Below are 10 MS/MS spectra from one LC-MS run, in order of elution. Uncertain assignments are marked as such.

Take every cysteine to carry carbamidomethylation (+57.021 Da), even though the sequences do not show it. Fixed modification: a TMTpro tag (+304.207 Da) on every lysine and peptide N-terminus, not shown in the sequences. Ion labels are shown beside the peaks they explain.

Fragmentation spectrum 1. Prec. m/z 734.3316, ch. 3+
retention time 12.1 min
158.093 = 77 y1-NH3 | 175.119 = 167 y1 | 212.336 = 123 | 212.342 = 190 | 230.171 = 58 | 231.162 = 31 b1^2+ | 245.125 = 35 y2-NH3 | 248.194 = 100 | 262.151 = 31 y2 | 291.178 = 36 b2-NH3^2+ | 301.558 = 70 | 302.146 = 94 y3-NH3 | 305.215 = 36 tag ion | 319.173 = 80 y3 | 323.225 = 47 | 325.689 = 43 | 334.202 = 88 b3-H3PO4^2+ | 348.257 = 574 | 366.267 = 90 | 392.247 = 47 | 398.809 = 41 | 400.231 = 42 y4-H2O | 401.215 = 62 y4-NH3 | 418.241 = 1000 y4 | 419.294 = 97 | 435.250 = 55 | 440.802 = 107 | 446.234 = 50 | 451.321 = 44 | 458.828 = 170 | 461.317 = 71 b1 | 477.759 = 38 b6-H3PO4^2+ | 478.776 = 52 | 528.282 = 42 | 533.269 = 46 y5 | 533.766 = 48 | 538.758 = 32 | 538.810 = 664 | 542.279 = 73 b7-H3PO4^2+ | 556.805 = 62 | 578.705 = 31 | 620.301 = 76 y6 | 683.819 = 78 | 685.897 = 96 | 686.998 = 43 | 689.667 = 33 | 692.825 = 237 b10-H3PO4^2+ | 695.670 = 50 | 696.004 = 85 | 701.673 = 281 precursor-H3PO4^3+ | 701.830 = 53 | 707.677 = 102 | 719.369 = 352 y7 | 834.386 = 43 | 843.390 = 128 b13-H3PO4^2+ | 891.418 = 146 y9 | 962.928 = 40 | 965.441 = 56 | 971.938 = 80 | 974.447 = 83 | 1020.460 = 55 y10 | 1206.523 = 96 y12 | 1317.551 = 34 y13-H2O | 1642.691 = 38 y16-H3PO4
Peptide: RHS(+79.97)TEGEEGDVSDVGSR
Certainty: good

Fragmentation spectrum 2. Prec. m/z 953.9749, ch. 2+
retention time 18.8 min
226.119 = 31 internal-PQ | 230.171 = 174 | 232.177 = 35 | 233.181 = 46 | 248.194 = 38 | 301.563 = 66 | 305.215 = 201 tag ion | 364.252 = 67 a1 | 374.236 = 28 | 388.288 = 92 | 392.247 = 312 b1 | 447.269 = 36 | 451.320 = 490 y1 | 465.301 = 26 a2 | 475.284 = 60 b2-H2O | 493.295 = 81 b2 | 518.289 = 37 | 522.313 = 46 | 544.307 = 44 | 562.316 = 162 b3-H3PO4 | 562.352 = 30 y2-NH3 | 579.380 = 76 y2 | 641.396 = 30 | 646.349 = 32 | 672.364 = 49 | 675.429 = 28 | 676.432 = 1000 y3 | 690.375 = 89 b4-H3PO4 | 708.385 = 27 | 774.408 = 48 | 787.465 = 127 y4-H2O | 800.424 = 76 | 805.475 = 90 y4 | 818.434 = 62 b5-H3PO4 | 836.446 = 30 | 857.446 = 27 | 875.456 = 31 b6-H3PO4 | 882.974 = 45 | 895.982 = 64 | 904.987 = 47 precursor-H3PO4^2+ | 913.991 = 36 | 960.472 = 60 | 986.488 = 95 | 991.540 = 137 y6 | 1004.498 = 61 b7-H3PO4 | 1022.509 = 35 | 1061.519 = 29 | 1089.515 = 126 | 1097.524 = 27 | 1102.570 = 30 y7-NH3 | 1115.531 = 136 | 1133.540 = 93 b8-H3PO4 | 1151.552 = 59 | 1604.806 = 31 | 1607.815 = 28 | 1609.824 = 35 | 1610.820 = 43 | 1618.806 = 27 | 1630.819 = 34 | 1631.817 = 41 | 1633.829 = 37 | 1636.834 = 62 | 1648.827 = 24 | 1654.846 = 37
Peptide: STS(+79.97)QQGEEPQK
Certainty: firm

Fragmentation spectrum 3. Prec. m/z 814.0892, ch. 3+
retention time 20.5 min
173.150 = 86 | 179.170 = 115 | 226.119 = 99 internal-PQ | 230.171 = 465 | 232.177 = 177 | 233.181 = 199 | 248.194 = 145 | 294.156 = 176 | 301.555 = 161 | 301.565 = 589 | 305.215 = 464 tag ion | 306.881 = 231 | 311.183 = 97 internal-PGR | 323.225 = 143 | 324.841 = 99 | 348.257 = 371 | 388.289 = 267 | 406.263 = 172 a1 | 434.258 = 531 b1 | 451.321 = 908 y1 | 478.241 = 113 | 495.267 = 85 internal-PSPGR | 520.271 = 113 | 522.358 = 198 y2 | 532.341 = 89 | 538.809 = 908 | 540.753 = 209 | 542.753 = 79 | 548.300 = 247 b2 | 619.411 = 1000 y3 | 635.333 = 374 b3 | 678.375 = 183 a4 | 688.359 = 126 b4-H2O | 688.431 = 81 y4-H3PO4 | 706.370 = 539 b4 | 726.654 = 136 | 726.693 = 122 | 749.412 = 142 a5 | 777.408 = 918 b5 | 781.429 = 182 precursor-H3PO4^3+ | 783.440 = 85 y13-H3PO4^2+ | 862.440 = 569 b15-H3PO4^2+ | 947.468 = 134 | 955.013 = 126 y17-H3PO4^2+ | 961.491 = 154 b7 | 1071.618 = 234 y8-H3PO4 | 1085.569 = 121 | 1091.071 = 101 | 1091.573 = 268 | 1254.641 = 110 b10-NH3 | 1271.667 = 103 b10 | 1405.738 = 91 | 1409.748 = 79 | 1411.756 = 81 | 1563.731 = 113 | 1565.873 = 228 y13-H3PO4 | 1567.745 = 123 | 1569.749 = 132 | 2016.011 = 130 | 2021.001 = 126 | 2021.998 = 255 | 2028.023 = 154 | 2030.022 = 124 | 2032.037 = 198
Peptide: ENSAAPSPGRPQSAS(+79.97)PAK
Certainty: good

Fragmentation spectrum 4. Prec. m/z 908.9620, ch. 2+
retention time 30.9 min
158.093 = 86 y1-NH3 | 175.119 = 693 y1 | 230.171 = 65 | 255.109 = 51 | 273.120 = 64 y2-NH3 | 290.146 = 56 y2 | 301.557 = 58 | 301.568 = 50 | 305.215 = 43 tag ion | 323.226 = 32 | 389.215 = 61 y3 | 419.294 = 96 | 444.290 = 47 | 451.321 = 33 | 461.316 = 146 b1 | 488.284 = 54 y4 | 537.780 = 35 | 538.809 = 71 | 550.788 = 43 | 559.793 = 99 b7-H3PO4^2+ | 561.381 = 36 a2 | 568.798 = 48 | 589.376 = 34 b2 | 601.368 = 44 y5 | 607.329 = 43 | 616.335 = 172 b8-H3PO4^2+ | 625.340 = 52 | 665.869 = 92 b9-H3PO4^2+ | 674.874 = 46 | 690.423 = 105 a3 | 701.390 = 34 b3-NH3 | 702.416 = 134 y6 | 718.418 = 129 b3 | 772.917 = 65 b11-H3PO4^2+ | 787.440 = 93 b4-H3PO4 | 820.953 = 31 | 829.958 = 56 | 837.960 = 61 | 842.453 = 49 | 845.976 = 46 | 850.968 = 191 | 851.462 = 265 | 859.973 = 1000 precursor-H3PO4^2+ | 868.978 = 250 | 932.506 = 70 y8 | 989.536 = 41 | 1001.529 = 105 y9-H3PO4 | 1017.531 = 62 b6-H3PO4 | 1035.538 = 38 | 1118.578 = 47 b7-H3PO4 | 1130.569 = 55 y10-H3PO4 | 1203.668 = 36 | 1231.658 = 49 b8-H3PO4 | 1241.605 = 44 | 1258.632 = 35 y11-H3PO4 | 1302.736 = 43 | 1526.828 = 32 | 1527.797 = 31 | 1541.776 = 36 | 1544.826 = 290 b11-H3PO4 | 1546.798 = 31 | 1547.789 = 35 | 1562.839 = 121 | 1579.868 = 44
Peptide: RQES(+79.97)TETLVVDR
Certainty: firm

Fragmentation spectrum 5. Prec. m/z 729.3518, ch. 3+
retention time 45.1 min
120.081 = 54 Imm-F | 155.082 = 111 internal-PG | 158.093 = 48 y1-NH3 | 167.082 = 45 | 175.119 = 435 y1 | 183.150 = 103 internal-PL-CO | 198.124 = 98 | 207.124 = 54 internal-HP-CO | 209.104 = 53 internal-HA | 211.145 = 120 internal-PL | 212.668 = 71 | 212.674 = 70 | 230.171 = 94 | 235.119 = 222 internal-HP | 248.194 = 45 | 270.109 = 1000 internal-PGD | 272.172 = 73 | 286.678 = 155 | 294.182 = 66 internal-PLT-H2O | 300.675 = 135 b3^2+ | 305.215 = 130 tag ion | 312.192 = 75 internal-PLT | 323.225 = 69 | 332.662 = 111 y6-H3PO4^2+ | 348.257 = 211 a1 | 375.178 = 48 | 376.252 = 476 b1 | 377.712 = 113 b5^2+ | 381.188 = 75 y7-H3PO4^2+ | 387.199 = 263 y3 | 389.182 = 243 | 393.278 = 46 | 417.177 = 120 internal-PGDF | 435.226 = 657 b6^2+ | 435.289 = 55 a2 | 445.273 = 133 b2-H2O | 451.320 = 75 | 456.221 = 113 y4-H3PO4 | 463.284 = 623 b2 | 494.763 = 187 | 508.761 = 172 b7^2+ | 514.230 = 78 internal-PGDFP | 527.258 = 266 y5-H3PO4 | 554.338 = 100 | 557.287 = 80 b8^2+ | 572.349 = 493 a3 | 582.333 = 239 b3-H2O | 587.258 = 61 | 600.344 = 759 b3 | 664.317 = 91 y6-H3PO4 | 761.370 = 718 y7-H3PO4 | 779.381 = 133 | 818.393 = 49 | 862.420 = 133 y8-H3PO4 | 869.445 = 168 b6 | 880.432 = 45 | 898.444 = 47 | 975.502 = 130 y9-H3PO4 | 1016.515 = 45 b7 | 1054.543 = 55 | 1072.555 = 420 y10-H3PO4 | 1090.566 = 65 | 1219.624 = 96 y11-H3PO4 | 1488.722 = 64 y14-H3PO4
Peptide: ASHPGDFPLTPHAS(+79.97)PDR
Certainty: firm

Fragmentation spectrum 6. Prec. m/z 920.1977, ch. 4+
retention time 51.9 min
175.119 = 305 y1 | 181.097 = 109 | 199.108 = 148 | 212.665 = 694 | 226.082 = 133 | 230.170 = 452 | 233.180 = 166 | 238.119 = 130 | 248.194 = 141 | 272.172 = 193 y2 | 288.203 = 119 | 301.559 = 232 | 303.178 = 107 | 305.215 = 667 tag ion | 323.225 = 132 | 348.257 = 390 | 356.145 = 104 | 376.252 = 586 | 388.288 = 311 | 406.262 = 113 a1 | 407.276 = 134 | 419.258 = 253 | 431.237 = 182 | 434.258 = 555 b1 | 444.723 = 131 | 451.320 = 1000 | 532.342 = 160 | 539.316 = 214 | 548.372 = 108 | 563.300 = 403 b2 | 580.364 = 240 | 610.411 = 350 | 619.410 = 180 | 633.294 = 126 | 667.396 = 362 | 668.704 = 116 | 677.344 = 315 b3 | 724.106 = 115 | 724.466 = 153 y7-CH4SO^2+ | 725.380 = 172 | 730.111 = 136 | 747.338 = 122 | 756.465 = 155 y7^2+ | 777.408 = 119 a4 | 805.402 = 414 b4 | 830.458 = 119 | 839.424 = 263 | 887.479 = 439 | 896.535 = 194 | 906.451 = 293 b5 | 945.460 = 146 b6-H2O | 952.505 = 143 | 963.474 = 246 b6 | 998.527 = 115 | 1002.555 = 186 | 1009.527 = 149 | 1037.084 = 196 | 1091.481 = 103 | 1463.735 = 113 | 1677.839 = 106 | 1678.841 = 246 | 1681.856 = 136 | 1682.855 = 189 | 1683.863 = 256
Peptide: EENQTGPTTT(+79.97)PS(+79.97)DTQDLDM(+15.99)KKPR
Certainty: speculative
Also possible: EENQTGPTT(+79.97)T(+79.97)PSDTQDLDM(+15.99)KKPR (speculative); EENQTGPT(+79.97)TT(+79.97)PSDTQDLDM(+15.99)KKPR (speculative); EENQTGPTTT(+79.97)PSDT(+79.97)QDLDM(+15.99)KKPR (speculative)
Positional isomers that this scan does not fully resolve.

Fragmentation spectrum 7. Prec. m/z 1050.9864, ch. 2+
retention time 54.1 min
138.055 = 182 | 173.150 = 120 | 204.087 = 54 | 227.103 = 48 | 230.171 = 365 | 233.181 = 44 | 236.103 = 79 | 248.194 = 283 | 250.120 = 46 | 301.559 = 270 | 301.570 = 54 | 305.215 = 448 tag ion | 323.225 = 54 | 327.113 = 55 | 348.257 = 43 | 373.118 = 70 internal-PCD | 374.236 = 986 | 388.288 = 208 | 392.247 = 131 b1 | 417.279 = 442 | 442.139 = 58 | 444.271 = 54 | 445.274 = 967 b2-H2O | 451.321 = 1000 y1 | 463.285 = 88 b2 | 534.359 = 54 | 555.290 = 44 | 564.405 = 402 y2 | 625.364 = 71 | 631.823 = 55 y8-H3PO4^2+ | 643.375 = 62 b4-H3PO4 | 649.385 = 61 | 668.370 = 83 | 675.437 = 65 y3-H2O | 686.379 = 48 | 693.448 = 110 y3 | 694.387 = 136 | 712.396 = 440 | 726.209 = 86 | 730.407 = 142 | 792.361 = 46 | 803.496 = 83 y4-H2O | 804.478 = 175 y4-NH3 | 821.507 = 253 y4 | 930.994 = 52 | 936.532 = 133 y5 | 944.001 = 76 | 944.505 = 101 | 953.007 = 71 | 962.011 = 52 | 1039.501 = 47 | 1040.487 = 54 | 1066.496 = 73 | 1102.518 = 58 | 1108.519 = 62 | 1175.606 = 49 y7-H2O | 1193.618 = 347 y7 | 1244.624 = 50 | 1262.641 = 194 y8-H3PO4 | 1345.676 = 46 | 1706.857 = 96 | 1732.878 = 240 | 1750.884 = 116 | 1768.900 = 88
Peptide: SAPT(+79.97)S(+79.97)PCDQELK
Certainty: good

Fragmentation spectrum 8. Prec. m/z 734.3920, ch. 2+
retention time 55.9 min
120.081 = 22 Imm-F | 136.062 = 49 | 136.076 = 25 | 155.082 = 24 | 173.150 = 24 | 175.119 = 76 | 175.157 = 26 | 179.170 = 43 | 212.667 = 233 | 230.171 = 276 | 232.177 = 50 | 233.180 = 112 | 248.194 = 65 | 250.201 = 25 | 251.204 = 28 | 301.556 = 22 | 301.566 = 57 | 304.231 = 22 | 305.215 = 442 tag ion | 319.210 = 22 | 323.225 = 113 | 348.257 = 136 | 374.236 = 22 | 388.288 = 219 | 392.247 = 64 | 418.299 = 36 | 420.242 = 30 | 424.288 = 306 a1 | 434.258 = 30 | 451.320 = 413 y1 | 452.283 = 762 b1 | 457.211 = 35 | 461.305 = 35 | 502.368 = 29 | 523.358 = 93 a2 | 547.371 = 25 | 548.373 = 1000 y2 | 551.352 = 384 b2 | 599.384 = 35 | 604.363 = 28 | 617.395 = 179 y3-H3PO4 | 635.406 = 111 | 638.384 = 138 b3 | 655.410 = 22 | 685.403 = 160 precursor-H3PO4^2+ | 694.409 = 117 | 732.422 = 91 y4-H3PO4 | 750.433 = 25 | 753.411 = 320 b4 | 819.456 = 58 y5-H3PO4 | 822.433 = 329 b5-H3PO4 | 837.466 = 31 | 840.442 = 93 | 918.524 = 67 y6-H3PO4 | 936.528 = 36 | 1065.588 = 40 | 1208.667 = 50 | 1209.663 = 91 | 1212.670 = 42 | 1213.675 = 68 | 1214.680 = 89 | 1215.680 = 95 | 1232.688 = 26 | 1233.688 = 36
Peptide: FVSDS(+79.97)PK
Certainty: firm

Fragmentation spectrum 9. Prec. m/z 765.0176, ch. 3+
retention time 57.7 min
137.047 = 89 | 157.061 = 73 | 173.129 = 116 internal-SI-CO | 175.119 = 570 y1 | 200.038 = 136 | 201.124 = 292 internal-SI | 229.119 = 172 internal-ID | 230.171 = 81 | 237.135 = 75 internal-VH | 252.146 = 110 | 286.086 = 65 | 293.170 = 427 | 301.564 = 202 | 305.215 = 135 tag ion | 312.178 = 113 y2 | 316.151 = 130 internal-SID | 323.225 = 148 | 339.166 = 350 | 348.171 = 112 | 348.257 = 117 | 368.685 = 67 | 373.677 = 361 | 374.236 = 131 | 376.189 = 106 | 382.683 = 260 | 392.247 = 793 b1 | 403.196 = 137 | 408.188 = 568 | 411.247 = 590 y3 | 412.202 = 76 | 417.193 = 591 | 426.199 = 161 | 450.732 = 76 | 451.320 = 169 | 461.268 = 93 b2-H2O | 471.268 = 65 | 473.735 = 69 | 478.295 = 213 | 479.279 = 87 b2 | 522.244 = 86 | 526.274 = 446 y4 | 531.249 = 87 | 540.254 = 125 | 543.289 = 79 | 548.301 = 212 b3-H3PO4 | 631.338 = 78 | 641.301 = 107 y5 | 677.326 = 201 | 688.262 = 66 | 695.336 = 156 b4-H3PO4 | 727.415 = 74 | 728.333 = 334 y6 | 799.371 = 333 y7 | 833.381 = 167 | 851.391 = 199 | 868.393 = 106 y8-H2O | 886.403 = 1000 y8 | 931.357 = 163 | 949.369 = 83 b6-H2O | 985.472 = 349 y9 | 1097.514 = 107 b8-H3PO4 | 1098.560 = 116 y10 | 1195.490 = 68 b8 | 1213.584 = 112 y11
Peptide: SSS(+79.97)M(+15.99)SSIDLVSASDDVHR
Certainty: good

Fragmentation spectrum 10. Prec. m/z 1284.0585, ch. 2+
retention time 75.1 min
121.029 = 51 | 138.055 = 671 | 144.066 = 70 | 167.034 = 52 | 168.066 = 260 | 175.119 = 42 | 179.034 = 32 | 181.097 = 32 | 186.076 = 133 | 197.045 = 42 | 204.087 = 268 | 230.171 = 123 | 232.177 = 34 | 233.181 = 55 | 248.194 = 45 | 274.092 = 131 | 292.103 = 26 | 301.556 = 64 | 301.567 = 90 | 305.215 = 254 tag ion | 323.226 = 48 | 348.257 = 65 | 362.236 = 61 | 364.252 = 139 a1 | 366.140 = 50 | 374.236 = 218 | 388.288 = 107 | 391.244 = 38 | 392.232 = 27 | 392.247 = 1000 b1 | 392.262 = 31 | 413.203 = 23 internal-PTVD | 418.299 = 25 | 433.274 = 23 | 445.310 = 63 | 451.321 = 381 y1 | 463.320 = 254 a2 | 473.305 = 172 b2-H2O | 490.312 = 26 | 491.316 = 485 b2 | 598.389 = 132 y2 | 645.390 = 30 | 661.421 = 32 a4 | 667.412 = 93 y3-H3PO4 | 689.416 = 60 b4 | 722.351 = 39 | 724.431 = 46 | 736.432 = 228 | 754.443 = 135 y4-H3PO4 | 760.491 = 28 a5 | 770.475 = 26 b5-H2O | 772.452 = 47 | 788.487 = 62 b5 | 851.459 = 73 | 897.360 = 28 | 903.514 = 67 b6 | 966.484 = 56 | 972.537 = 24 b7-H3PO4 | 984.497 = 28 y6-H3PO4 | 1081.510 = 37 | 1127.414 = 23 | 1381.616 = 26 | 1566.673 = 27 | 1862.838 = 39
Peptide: SVPTVDS(+79.97)GNEDDDSS(+79.97)FK
Certainty: good
Also possible: SVPTVDS(+79.97)GNEDDDS(+79.97)SFK (speculative)
Positional isomers that this scan does not fully resolve.

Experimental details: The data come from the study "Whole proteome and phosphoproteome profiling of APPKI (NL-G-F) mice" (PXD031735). Sample organism: Mus musculus. Brains lysed, digested, labeled with 16 TMT tags and pooled; basic pH RP fractionation, 95% phosphopeptide enrichment and 5% whole proteome; nano-LC 2.5 h (proteome) or 4 h (phospho) gradient on Q Exactive HF. Recorded for this sample: material: brain. Proteins were subjected to digestion with trypsin. Spectra were acquired by HCD fragmentation; the instrument was Q Exactive HF.